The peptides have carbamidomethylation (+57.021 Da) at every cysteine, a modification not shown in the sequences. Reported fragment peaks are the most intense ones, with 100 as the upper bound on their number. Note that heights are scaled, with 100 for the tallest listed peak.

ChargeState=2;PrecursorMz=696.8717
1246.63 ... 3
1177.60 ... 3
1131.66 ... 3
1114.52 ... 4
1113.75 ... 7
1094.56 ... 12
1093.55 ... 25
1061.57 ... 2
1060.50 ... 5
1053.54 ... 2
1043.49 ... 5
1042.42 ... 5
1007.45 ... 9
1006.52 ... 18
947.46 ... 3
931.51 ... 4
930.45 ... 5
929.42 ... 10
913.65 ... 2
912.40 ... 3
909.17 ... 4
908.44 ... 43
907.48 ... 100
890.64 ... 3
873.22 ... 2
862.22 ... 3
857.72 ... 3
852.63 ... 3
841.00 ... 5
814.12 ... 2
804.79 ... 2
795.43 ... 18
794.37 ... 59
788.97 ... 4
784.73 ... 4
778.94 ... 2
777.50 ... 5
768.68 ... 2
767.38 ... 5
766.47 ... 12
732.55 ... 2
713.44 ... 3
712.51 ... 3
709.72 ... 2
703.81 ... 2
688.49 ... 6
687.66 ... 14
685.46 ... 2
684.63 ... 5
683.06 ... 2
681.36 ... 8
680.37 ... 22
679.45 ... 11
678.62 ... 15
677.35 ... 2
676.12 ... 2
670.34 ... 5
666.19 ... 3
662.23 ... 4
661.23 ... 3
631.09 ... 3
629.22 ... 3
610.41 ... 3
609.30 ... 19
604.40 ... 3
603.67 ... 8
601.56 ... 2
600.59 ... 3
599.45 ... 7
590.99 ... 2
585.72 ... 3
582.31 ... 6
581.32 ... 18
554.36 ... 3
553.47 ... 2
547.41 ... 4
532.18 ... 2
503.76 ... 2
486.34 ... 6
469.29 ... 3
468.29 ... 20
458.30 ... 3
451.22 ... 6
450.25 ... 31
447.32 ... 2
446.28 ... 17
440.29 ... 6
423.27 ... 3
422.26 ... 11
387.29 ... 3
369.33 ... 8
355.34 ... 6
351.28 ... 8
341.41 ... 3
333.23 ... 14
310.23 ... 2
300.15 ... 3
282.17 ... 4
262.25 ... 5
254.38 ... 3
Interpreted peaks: 262.25 is y2 +DK, 333.23 is y3 +A, 446.28 is y4 +L, 609.30 is y5 +Y, 680.37 is y6 +A, 794.37 is y7 +N, 907.48 is y8 +L, 1006.52 is y9 +V, 1093.55 is y10 +S, 300.15 is b3 +EGL, 387.29 is b4 +S, 486.34 is b5 +V, 599.45 is b6 +L, 947.46 is b9 +NAY, 1060.50 is b10 +L, 1131.66 is b11 +A, 282.17 is b3-H2O, 468.29 is b5-H2O, 581.32 is b6-H2O, 766.47 is b8-H2O, 929.42 is b9-H2O, 1043.49 is b10-NH3, 458.30 is a5, 687.66 is parent-H2O^2, 447.32 is y4 M+1, 469.29 is b5-H2O M+1, 582.31 is b6-H2O M+1, 600.59 is b6 M+1, 610.41 is y5 M+1, 681.36 is y6 M+1, 795.43 is y7 M+1, 908.44 is y8 M+1, 1007.45 is y9 M+1, 1061.57 is b10 M+1, 1094.56 is y10 M+1
Ranking:
1. EGLSVLNAYLADK [firm]
Modified residues: none; Theoretical neutral mass: 1391.7296 Da; Bonds covered: 9 of 12; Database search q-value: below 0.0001; Order not shown by the fragments: E1-L3, D12-K13

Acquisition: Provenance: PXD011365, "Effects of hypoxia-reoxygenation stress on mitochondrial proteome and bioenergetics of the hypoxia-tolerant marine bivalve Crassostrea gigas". The sample was obtained from Magallana gigas. Sample conditions: material: gill mitochondria; extract: phosphoprotein-enriched mitochondrial proteins. The protein sample was treated with trypsin for digestion. Fragments were measured at unit resolution, so match them within 0.5 m/z.